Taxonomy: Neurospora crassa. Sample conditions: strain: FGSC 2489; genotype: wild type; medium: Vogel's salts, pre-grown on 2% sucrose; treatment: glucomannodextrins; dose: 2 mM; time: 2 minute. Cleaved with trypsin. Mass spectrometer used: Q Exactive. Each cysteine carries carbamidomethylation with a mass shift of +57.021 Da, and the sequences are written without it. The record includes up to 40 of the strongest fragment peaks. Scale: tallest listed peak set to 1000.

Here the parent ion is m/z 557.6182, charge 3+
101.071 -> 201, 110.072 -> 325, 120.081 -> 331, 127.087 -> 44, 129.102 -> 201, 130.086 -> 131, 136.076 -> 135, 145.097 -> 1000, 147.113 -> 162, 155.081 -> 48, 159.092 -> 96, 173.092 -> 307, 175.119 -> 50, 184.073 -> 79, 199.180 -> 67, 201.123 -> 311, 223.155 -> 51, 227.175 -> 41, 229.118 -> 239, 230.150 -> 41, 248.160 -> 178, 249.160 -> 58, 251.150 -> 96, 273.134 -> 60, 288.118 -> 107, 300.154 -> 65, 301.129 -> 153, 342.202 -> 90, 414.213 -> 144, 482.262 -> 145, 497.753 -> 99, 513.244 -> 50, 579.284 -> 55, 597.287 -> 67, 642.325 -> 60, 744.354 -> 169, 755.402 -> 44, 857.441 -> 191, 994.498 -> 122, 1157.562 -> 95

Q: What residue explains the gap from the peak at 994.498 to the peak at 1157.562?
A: The residue matching the gap of 163.064 is tyrosine (Y), residue mass 163.063.

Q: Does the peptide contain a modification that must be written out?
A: None to report.

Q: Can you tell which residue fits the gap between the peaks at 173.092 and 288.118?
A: Difference 115.026, in line with aspartate (D) (residue mass 115.027).

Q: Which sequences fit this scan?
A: TADIIYHLFDSFTK (99%)

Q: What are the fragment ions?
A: 147.11 y1; 248.16 y2; 482.26 y4; 597.29 y5; 744.35 y6; 857.44 y7; 994.50 y8; 497.75 y8^2+; 1157.56 y9; 579.28 y9^2+; 173.09 b2; 288.12 b3; 129.10 y1-H2O; 130.09 y1-NH3; 230.15 y2-H2O; 155.08 b2-H2O; 145.10 a2; 199.18 int. II-CO; 201.12 int. DI-CO; 223.16 int. HL-CO; 227.18 int. II; 229.12 int. DI; 251.15 int. HL; 273.13 int. YH-CO; 300.15 int. ADI; 301.13 int. YH; 342.20 int. DII; 414.21 int. IYH; 513.24 int. HLFD; 110.07 immonium H; 120.08 immonium F; 136.08 immonium Y

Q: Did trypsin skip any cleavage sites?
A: Zero missed sites.

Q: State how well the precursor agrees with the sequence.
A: Expected m/z 557.6190; deviation -1.4 ppm.